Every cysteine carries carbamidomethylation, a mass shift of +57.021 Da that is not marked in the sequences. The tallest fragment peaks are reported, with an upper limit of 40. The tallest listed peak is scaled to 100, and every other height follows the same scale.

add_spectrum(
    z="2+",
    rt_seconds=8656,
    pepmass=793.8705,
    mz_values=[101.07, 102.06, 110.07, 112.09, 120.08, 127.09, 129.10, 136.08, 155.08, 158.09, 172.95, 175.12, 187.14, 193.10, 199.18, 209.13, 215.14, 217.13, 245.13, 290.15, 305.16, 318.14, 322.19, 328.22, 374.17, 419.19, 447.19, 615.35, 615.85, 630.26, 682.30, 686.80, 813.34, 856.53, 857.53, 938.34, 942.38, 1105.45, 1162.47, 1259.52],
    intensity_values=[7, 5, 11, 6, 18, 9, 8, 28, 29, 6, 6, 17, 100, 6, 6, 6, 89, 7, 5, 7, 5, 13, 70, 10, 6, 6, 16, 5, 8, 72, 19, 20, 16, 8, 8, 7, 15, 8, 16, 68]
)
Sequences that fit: {"TIIPGYEMGGMDFR": "confident"}
Mods: none | Theoretical neutral mass: 1585.7269 Da | Error: -0.3 ppm | Share of listed intensity explained: 85% | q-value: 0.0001 | From protein: BMA-PQN-22 (Bma-pqn-22, A0A4E9ETY6)
What each peak is: 187.14 [a2]; 215.14 [b2]; 630.26 [y11^2]; 322.19 [y2]; 1259.52 [y11]; 155.08 [int(PG)]; 136.08 [imm(Y)]; 686.80 [y12^2]; 682.30 [y6]; 120.08 [imm(F)]; 175.12 [y1]; 1162.47 [y10]; 813.34 [y7]; 447.19 [int(PGYE)]; 942.38 [y8]; 318.14 [int(PGY)]; 328.22 [b3]; 127.09 [int(PG-CO)]; 1105.45 [y9]; 158.09 [y1-NH3]; 112.09 [imm(R-NH3)]; 102.06 [imm(E)]; 305.16 [y2-NH3]

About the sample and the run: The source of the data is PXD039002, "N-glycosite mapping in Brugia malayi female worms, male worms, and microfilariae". Sample species: Brugia malayi. Experimental condition: material: whole worms; time: adult male; treatment: PNGase F deglycosylation in 18O water; extract: total tryptic peptides (no enrichment). Peptides were produced with trypsin as the protease. Mass spectrometer used: Q Exactive.